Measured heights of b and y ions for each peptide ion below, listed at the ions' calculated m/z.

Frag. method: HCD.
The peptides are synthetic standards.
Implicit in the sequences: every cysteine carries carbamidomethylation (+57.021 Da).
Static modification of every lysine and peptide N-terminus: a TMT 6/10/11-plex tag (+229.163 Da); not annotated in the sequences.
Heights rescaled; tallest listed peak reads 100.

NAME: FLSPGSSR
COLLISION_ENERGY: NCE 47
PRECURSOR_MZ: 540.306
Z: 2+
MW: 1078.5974
# MZ  INTENSITY  ion
175.119  80.0  y1
252.132  1.0  y5++
262.151  13.0  y2
349.183  6.0  y3
377.239  100.0  b1
406.204  7.0  y4
490.323  66.0  b2
503.257  45.0  y5
577.355  71.0  b3
590.289  18.0  y6
674.407  1.0  b4
703.373  15.0  y7
731.429  14.0  b5
818.461  3.0  b6

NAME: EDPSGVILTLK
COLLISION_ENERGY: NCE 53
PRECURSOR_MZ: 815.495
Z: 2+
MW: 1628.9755
# MZ  INTENSITY  ion
359.213  42.0  b1
376.276  20.0  y1
474.240  100.0  b2
489.360  7.0  y2
571.292  3.0  b3
590.407  6.0  y3
658.325  9.0  b4
703.492  2.0  y4
715.346  25.0  b5
814.414  9.0  b6
927.498  2.0  b7

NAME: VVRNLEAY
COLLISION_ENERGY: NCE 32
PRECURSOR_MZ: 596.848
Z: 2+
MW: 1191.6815
# MZ  INTENSITY  ion
182.081  39.0  y1
253.118  28.0  y2
329.239  15.0  b1
349.729  18.0  b4++
406.271  9.0  b5++
428.307  13.0  b2
470.793  100.0  b6++
506.311  44.0  b7++
584.408  3.0  b3
765.389  6.0  y6
811.535  4.0  b5
864.457  25.0  y7
940.578  19.0  b6
1011.615  7.0  b7

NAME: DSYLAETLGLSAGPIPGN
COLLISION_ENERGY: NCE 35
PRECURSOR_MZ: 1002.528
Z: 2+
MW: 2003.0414
# MZ  INTENSITY  ion
133.061  5.0  y1
190.082  9.0  y2
287.135  100.0  y3
345.197  4.0  b1
432.229  4.0  b2
497.272  1.0  y5
554.293  2.0  y6
595.292  9.0  b3
708.377  18.0  b4
779.414  17.0  b5
908.456  20.0  b6
1009.504  20.0  b7
1122.588  12.0  b8
1179.609  23.0  b9
1292.694  13.0  b10
1379.726  6.0  b11
1450.763  3.0  b12
1507.784  8.0  b13
1717.921  3.0  b15

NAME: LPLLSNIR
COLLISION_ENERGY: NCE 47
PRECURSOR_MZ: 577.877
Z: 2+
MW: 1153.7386
# MZ  INTENSITY  ion
175.119  84.0  y1
288.203  17.0  y2
343.254  100.0  b1
402.246  8.0  y3
440.307  13.0  b2
489.278  12.0  y4
553.391  43.0  b3
602.362  11.0  y5
666.475  12.0  b4
715.446  7.0  y6
753.507  7.0  b5
812.499  47.0  y7
867.550  4.0  b6

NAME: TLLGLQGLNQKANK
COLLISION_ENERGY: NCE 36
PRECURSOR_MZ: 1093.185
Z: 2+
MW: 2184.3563
# MZ  INTENSITY  ion
331.218  63.0  b1
376.276  91.0  y1
444.302  100.0  b2
490.319  30.0  y2
557.386  75.0  b3
561.356  38.0  y3
614.407  88.0  b4
727.492  74.0  b5
855.550  49.0  b6
912.572  38.0  b7
928.080  31.0  y13++
1160.715  45.0  y6
1330.821  62.0  y8
1458.879  36.0  y9
1628.985  45.0  y11

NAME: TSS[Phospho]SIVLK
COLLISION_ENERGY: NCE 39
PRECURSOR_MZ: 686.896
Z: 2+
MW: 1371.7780
# MZ  INTENSITY  ion
331.218  34.0  b1
376.276  100.0  y1
418.250  19.0  b2
489.360  56.0  y2
701.512  10.0  y4
785.364  3.0  b5
788.544  14.0  y5
884.433  3.0  b6

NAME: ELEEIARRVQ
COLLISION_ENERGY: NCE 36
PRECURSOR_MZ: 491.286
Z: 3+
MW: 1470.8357
# MZ  INTENSITY  ion
147.076  10.0  y1
246.145  3.0  y2
315.196  2.0  y5++
359.213  32.0  b1
371.738  28.0  y6++
402.246  8.0  y3
436.259  25.0  y7++
472.297  59.0  b2
500.780  3.0  y8++
535.806  5.0  b7++
557.322  19.0  y9++
601.339  86.0  b3
613.856  6.0  b8++
730.382  100.0  b4
843.466  8.0  b5
914.503  3.0  b6

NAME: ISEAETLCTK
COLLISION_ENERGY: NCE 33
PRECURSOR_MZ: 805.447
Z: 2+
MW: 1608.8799
# MZ  INTENSITY  ion
343.254  80.0  b1
376.276  52.0  y1
430.286  31.0  b2
477.323  38.0  y2
559.329  60.0  b3
630.366  30.0  b4
637.354  59.0  y3
750.438  34.0  y4
759.409  48.0  b5
851.486  48.0  y5
860.456  49.0  b6
973.540  37.0  b7
980.528  30.0  y6
1051.566  45.0  y7
1133.571  22.0  b8
1180.608  20.0  y8
1234.619  11.0  b9
1267.640  100.0  y9

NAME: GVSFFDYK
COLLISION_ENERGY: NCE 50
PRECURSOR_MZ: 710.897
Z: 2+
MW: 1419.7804
# MZ  INTENSITY  ion
287.192  100.0  b1
376.276  26.0  y1
386.260  49.0  b2
473.292  48.0  b3
539.339  24.0  y2
620.361  11.0  b4
654.366  4.0  y3
767.429  3.0  b5
801.434  3.0  y4
882.456  12.0  b6

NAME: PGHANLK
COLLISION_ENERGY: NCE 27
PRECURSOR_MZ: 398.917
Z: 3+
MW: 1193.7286
# MZ  INTENSITY  ion
245.184  1.6  y2++
261.155  100.0  b3++
296.674  35.9  b4++
337.724  1.6  y4++
353.695  70.3  b5++
376.276  71.9  y1
384.244  31.2  b2
406.253  1.6  y5++
410.237  9.4  b6++
489.360  39.1  y2
521.303  39.1  b3
592.340  4.7  b4
603.403  46.9  y3
674.440  17.2  y4
706.383  3.1  b5

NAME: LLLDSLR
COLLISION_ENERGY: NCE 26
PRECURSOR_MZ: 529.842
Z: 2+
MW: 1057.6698
# MZ  INTENSITY  ion
175.119  26.0  y1
288.203  2.0  y2
343.254  11.0  b1
375.235  100.0  y3
456.338  8.0  b2
490.262  2.0  y4
569.422  6.0  b3
603.346  5.0  y5
684.449  98.0  b4
716.430  13.0  y6
771.481  19.0  b5
884.565  17.0  b6

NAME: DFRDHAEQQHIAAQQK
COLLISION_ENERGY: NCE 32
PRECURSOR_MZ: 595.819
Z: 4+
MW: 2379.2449
# MZ  INTENSITY  ion
316.700  3.0  y3++
345.197  16.2  b1
352.219  3.0  y4++
376.276  27.3  y1
382.200  10.1  b4++
410.202  2.0  b8+++
444.279  3.0  y6++
450.730  2.0  b5++
452.888  4.0  b9+++
498.574  78.8  b10+++
504.334  37.4  y2
512.809  3.0  y7++
536.269  32.3  b11+++
550.770  5.1  b7++
559.948  44.4  b12+++
578.302  1.0  y13+++
583.627  21.2  b13+++
614.799  13.1  b8++
626.313  13.1  b14+++
632.393  28.3  y3
668.999  6.1  b15+++
678.828  100.0  b9++
703.430  47.5  y4
747.358  73.7  b10++
763.394  2.0  b4
774.467  75.8  y5
803.900  7.1  b11++
809.437  3.0  y12++
839.418  6.1  b12++
874.937  6.1  b13++
887.551  8.1  y6
938.966  1.0  b14++
1356.649  2.0  b9